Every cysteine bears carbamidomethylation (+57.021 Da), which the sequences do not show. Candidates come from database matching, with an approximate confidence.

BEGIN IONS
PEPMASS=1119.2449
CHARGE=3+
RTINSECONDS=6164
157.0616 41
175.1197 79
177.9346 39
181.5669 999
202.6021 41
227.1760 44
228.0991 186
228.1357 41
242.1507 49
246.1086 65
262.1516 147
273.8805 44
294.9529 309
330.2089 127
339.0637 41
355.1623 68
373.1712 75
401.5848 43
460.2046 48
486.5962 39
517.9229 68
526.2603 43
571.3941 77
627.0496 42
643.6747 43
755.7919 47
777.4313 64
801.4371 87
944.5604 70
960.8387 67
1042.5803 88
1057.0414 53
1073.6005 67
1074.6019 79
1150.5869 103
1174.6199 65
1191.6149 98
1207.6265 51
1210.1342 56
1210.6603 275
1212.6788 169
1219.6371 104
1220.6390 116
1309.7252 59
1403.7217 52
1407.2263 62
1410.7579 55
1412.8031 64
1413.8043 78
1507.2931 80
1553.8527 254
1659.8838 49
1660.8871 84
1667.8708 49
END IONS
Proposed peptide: SSAVGAASELALGM[Oxidation]K[Acetyl]EQNPFVHEMLEALVIR (0.90)
Modified residues: oxidation on M14 and acetylation on K15; Chemical formula: C146H239N39O47S2; Calculated mass: 3354.6952 Da; Matched intensity: 27%; Bonds covered: 8 of 30; From protein: Importin subunit beta-4 (KAP123, P40069); Taxon: Saccharomyces cerevisiae; Neutral mass: 3354.713 Da
Interpreted peaks:
- y_1, 175.1197
- y_5, 571.3941
- y_8, 944.5604
- y_9, 1073.6005
- y_10, 1210.6603
- y_11, 1309.7252
- y_13, 1553.8527
- y_13(2+), 777.4313
- b_3, 246.1086
- b_2-H2O, 157.0616
- b_3-H2O, 228.0991
- b_7-H2O, 526.2603
- AVG internal, 228.1357
- ALG internal, 242.1507
- y_9+i, 1074.6019

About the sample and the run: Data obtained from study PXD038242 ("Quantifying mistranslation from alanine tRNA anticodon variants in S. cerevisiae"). Source species: Saccharomyces cerevisiae. Sample details: material: cells; medium: medium lacking leucine and uracil. The protein sample was treated with trypsin for digestion. Instrument = Orbitrap Eclipse; fragmentation = HCD.